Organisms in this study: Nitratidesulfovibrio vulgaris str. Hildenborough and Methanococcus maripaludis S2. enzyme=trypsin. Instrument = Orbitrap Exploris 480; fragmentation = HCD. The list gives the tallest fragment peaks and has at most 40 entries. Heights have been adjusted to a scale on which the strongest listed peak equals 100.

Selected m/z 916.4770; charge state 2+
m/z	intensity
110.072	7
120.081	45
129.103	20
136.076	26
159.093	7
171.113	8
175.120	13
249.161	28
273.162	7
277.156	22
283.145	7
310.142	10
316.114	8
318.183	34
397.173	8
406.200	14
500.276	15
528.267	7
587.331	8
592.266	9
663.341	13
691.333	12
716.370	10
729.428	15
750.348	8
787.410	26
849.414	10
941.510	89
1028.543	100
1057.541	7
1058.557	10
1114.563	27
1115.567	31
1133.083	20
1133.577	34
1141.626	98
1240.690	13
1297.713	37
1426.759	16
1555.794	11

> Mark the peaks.
1028.543 (y10) | 1141.626 (y11) | 941.510 (y9) | 1297.713 (y13) | 249.161 (a2) | 136.076 (imm Y) | 277.156 (b2) | 1426.759 (y14) | 729.428 (y7) | 406.200 (b3) | 175.120 (y1) | 663.341 (a6) | 1240.690 (y12) | 691.333 (b6) | 1555.794 (y15) | 592.266 (b5) | 316.114 (int(EEG))

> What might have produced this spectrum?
{"YLEEGVLSPDELAAGLR": "near certain"}
Apparently also in the isolation window: GLFYPPDPGSQAVSTLGGNVAENAGGLR, charge 3, m/z 915.46; its peaks: 171.113 (b2) | 318.183 (b3) | 587.331 (y6) | 716.370 (y7) | 787.410 (y8) | 1057.541 (y11) | 1114.563 (y12)